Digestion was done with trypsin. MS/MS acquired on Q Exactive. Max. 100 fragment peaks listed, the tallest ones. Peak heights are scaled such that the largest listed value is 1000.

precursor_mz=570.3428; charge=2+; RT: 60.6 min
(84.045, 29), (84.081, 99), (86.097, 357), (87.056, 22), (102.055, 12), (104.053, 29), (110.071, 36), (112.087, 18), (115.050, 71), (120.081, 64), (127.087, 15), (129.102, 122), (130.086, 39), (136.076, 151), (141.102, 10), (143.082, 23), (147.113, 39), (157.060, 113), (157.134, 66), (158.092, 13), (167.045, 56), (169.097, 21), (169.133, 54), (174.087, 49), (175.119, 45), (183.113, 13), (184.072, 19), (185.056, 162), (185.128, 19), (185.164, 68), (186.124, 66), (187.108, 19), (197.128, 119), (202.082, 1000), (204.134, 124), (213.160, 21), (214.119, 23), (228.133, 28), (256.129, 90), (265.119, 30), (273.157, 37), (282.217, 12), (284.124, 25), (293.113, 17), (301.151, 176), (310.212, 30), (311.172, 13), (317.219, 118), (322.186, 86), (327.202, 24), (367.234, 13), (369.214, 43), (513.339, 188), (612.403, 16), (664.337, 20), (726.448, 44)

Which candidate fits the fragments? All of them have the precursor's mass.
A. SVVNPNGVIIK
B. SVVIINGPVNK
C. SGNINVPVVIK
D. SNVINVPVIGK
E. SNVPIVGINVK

Choice D (SNVINVPVIGK).

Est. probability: 99%
Peak identities:
84.081  immonium K-NH3
86.097  immonium L/I
87.056  immonium N
129.102  y1-H2O
130.086  y1-NH3
147.113  y1
169.133  int. VP-CO
174.087  a2
184.072  b2-H2O
185.056  b2-NH3
185.164  int. VI-CO
186.124  y2-H2O
187.108  y2-NH3
197.128  int. VP
202.082  b2
204.134  y2
213.160  int. VI
214.119  int. NV
228.133  int. IN
273.157  a3
284.124  b3-NH3
301.151  b3
310.212  int. PVI
311.172  int. NVP
317.219  y3
327.202  int. NVI
367.234  int. PVIG
513.339  y5
612.403  y6
726.448  y7